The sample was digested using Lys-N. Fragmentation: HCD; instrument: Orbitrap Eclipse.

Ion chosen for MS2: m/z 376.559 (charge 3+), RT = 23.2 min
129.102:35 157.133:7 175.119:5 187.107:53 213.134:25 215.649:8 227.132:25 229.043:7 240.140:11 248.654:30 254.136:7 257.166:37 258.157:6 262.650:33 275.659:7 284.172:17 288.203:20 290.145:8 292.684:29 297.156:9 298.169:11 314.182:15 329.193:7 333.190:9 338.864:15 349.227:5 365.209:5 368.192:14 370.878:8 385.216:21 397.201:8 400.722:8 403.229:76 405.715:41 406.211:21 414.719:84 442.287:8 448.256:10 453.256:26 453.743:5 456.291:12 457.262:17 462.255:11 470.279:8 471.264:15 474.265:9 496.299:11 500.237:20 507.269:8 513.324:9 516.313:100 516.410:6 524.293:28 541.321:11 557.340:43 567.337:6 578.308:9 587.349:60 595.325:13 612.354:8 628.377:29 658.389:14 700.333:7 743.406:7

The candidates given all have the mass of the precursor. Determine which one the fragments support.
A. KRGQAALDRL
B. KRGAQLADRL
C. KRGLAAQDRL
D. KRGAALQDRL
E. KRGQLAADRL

Option A.

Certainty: confident
Peak labels: 227.132 -> b4-NH3++; 262.650 -> b5-NH3++; 288.203 -> y2; 298.169 -> b6-NH3++; 370.878 -> p-NH3+++; 385.216 -> y3-H2O; 403.229 -> y3; 442.287 -> a4; 453.256 -> b4-NH3; 470.279 -> b4; 513.324 -> a5; 516.313 -> y4; 524.293 -> b5-NH3; 541.321 -> b5; 587.349 -> y5; 595.325 -> b6-NH3; 612.354 -> b6; 658.389 -> y6